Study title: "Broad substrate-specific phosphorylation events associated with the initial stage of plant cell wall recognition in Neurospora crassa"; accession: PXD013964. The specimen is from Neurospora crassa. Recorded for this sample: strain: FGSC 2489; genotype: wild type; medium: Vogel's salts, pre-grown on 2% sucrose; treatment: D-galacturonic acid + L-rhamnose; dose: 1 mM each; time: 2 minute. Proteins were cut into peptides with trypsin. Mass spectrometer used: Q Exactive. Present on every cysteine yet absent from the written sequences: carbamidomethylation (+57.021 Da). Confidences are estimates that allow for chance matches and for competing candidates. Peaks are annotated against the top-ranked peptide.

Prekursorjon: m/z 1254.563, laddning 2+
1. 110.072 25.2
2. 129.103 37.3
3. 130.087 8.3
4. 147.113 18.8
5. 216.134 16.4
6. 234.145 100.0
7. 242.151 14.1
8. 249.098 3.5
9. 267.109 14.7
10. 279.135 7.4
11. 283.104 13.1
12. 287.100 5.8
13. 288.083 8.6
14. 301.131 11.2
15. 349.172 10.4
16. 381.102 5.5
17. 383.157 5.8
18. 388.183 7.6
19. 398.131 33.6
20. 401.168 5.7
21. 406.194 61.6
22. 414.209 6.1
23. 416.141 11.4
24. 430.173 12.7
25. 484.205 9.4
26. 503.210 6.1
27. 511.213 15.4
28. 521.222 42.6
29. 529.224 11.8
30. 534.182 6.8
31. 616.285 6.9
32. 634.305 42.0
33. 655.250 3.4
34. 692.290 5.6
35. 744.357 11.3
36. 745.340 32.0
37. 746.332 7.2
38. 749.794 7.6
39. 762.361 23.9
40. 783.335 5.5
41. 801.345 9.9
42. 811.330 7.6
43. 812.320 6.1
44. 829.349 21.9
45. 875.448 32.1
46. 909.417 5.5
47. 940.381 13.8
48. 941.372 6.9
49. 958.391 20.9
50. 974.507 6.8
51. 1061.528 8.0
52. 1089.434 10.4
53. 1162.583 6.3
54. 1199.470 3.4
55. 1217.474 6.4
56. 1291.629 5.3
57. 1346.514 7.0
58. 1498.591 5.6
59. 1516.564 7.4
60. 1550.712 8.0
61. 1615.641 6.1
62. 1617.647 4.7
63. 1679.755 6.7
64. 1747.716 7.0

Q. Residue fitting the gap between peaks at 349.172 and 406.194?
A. The two peaks differ by 57.022; this matches glycine (G), residue mass 57.021.

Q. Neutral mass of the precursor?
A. Mass (neutral) 2507.111 Da, computed as (m/z − 1.00728) × 2.

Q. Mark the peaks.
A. 147.113 is y1; 234.145 is y2; 349.172 is y3; 406.194 is y4; 521.222 is y5; 634.305 is y6; 762.361 is y7; 875.448 is y8; 974.507 is y9; 1162.583 is y11; 1291.629 is y12; 1679.755 is y15; 416.141 is b4; 529.224 is b5; 692.290 is b6; 829.349 is b7; 958.391 is b8; 1089.434 is b9; 1217.474 is b10; 1346.514 is b11; 129.103 is y1-H2O; 130.087 is y1-NH3; 216.134 is y2-H2O; 388.183 is y4-H2O; 503.210 is y5-H2O; 616.285 is y6-H2O; 744.357 is y7-H2O; 745.340 is y7-NH3; 283.104 is b3-H2O; 398.131 is b4-H2O; 511.213 is b5-H2O; 811.330 is b7-H2O; 812.320 is b7-NH3; 940.381 is b8-H2O; 941.372 is b8-NH3; 1199.470 is b10-H2O; 242.151 is int. IQ; 249.098 is int. HE-H2O; 267.109 is int. HE; 287.100 is int. GND; 288.083 is int. DGD; 301.131 is int. YH; 401.168 is int. LDGD; 430.173 is int. YHE; 110.072 is imm H

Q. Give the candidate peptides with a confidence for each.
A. EGNDLYHEMQETSVIQLDGDSK - confident

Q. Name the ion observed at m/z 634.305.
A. The peak at m/z 634.305 is y6: the last 6 residues (LDGDSK), charge 1+.

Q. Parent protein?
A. ATP synthase subunit beta, mitochondrial (atp-2, P23704), residues 231 to 252.